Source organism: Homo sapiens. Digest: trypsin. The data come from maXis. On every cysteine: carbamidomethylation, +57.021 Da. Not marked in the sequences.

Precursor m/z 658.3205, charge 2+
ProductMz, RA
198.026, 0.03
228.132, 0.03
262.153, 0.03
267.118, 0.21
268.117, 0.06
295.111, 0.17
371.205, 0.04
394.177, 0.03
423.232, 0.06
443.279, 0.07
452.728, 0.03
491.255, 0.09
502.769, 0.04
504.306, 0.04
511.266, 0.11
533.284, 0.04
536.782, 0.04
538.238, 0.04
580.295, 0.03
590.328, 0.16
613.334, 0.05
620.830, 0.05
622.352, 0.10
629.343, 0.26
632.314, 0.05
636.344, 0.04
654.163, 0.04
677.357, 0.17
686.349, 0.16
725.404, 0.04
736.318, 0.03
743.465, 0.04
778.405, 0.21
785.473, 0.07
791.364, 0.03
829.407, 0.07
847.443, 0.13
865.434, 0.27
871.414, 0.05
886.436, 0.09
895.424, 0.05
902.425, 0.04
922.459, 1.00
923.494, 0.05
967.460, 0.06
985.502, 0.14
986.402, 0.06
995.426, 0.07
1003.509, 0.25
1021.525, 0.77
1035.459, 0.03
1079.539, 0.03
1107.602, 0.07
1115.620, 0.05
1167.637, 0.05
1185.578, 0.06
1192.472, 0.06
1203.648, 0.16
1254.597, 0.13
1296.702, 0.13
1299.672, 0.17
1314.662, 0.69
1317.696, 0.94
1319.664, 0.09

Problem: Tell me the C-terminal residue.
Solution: R, that is, arginine.

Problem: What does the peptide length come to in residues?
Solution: The peptide is 12 residues long.

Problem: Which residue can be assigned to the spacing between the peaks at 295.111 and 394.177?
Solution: The gap is 99.066, which matches valine (V), residue mass 99.068.

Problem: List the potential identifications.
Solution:
#1 MYVGSTSVQTSR	0.99

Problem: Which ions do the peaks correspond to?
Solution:
* 228.132 = int. VQ
* 262.153 = y2
* 267.118 = a2
* 295.111 = b2
* 394.177 = b3
* 452.728 = y9-H2O(2+)
* 491.255 = y4
* 511.266 = y10(2+)
* 538.238 = b5
* 590.328 = y5
* 677.357 = y6
* 778.405 = y7
* 865.434 = y8
* 922.459 = y9
* 1003.509 = y10-H2O
* 1021.525 = y10

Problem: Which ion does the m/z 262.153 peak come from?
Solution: m/z 262.153 represents y2, namely the last 2 residues (SR), charge 1+.

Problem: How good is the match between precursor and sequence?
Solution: Computed m/z 658.3192, giving +2.0 ppm error.

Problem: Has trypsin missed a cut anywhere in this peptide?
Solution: No missed sites.